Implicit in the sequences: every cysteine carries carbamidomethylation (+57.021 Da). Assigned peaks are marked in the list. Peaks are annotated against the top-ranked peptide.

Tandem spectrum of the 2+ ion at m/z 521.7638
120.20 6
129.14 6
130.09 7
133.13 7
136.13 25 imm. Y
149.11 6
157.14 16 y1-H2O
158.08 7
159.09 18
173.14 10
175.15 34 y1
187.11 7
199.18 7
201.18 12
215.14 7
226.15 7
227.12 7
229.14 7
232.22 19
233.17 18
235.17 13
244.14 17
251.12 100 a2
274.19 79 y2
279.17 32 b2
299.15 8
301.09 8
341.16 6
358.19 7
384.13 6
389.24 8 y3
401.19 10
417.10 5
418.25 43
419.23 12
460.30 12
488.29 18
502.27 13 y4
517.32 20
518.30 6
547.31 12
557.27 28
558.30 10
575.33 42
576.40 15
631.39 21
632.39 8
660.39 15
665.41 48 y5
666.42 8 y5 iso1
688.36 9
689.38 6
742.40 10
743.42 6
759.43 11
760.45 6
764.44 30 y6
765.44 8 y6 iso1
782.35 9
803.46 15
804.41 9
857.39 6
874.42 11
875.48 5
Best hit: DYVYIDVR (confidence 0.99)
Mods: none | Molecular formula: C48H71N11O15 | Calculated monoisotopic mass: 1041.5131 Da | Bonds covered: 6 of 7 | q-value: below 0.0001 | Measured neutral mass: 1041.513 Da | Stretches of unproven order: D1-Y2

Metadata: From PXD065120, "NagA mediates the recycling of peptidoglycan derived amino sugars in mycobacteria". The sample was prepared from Mycolicibacterium smegmatis. Proteolysis was carried out with trypsin. Spectrometer: Orbitrap Fusion. Fragment m/z values are accurate only to about 0.5.